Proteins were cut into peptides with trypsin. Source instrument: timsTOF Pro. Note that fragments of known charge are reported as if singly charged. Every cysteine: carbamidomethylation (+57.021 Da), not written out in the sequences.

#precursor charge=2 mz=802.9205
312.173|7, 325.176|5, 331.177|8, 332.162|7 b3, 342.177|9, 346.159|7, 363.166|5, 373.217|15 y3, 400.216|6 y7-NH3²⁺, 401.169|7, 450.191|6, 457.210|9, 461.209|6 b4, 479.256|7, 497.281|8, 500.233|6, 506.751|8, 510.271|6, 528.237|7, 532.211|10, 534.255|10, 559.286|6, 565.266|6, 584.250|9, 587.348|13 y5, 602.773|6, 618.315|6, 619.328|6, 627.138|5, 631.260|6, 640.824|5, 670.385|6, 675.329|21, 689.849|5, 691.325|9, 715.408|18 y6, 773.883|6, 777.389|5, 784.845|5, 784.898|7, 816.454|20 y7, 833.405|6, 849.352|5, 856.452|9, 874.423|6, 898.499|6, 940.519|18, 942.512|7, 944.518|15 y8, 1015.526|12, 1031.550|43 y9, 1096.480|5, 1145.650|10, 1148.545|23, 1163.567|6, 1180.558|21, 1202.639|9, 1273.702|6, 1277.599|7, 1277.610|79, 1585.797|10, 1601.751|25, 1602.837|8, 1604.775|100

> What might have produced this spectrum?
TMVELSQTQTLTPR
Confidence: confident

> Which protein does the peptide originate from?
Tetratricopeptide repeat protein 38 (Ttc38, A3KMP2), residues 91 to 104.

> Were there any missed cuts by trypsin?
None were missed.

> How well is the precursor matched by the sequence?
Using the theoretical m/z of 802.9193, one obtains an error of +1.6 ppm.